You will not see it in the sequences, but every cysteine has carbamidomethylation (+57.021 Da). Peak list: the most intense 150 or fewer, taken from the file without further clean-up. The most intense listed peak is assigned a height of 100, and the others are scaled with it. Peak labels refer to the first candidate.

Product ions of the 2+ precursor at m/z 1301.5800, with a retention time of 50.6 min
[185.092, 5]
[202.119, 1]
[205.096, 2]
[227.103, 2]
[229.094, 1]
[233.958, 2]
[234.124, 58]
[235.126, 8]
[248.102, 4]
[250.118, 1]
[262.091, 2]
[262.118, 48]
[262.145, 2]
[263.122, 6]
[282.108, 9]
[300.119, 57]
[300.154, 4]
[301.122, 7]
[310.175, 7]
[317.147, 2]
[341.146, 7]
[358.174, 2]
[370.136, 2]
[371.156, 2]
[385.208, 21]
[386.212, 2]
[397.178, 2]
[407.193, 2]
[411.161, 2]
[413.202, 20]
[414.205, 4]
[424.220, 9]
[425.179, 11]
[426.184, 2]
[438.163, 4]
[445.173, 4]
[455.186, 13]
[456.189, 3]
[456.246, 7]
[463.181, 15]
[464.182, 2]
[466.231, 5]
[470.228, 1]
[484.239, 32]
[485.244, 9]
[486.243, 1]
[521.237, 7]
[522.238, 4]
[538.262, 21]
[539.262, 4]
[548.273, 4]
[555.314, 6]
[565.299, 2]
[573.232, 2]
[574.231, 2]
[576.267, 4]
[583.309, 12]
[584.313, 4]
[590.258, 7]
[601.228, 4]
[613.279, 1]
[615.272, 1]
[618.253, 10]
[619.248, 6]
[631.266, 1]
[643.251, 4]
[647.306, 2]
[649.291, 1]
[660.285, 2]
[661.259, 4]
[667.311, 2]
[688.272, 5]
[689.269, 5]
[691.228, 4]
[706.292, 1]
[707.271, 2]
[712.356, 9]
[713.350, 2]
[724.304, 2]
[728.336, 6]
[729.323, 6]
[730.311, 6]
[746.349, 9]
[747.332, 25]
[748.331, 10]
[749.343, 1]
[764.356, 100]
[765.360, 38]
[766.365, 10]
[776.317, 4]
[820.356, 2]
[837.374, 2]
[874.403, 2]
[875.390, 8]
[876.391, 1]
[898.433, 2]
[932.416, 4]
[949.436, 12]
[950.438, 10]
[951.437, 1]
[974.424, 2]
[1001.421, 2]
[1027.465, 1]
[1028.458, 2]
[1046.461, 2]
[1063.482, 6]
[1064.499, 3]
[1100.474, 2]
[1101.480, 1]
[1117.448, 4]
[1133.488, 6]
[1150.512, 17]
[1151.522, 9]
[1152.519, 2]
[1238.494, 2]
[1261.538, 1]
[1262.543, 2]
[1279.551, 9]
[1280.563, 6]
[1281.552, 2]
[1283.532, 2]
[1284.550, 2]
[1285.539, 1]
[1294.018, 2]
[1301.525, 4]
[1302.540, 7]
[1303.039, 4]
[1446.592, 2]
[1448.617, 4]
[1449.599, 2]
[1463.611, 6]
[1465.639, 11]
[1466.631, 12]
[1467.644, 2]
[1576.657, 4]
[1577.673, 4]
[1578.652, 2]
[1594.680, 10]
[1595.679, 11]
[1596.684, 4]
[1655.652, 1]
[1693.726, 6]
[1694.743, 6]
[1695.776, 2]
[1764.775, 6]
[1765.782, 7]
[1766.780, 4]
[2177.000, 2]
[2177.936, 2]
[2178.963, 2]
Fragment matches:
229.094  b2-18
282.108  PSD-18 internal
300.119  PSD internal
301.122  PSD internal iso1
310.175  y2
341.146  PEN internal
407.193  y3-17
413.202  PSDI internal
414.205  PSDI internal iso1
424.220  y3
445.173  EWE internal
455.186  PENN internal
456.189  PENN internal iso1
463.181  YPSD internal
464.182  YPSD internal iso1
521.237  y4-17
522.238  y4-17 iso1
538.262  y4
539.262  y4 iso1
618.253  PENNY internal
631.266  y11-18^2
649.291  y5-18
667.311  y5
746.349  y6-18
747.332  y6-17
748.331  y6-17 iso1
764.356  y6
765.360  y6 iso1
766.365  y6 iso2
874.403  y7-18
875.390  y7-17
876.391  y7-17 iso1
932.416  y8-17
949.436  y8
950.438  y8 iso1
951.437  y8 iso2
1046.461  y9-17
1063.482  y9
1133.488  y10-17
1150.512  y10
1151.522  y10 iso1
1152.519  y10 iso2
1261.538  y11-18
1262.543  y11-17
1279.551  y11
1280.563  y11 iso1
1448.617  y12-17
1465.639  y12
1466.631  y12 iso1
1467.644  y12 iso2
1576.657  y13-18
1577.673  y13-18 iso1
1594.680  y13
1595.679  y13 iso1
1596.684  y13 iso2
1693.726  y14
1694.743  y14 iso1
Ranking:
  (ac)-GFYPSDISVEWESNGQPENNYK | high
Modified residues: acetylation on the N-terminus
Precursor error: +6.1 ppm
Intensity explained: 56%
Bond coverage: 12 of 21
Protein's organism: Homo sapiens
Order not fixed by the main ion series: G1-S8, G15-Q16, Y21-K22

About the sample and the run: Source organism: Homo sapiens. Recorded for this sample: material: lung tissue; clinical group: lung squamous cell carcinoma tumor; method: label-free LC-MS/MS, Q Exactive, basic reversed-phase fractionation; fraction: bRPLC fraction 03. The digest was prepared with trypsin. The technique used to fragment the peptides was HCD.